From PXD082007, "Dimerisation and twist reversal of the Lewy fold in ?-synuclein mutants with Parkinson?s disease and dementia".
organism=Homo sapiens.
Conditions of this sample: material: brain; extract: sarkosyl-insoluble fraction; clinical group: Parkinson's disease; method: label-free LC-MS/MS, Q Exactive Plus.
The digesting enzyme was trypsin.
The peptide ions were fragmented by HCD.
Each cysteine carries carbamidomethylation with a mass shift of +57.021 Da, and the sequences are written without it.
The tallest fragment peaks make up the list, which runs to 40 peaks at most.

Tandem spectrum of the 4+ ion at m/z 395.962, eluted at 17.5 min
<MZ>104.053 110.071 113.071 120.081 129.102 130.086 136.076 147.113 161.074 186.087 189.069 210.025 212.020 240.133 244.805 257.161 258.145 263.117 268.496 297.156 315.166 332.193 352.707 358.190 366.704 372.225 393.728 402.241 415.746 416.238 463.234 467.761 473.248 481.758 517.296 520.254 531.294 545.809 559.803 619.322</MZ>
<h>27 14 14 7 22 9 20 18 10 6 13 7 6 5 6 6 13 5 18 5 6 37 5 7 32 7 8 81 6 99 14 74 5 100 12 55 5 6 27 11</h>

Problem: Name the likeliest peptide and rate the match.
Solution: RPRHQGVMVGMGQK
Confidence: firm, 99%
Runners-up: none found

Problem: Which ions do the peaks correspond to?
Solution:
147.113,y1
332.193,y3
463.234,y4
520.254,y5
619.322,y6
366.704,b6^2
244.805,b6^3
416.238,b7^2
481.758,b8^2
531.294,b9^2
559.803,b10^2
129.102,y1-18
130.086,y1-17
257.161,y2-18
258.145,y2-17
315.166,y3-17
358.190,b6-17^2
473.248,b8-17^2
161.074,int GM-28
186.087,int QG
189.069,int GM
104.053,M immonium
110.071,H immonium

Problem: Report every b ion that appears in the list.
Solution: b6, b7, b8, b9 and b10.

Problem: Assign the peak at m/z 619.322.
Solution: It is y6 at m/z 619.322: the last 6 residues (VGMGQK), charge 1+.

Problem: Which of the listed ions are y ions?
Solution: y1, y3, y4, y5 and y6.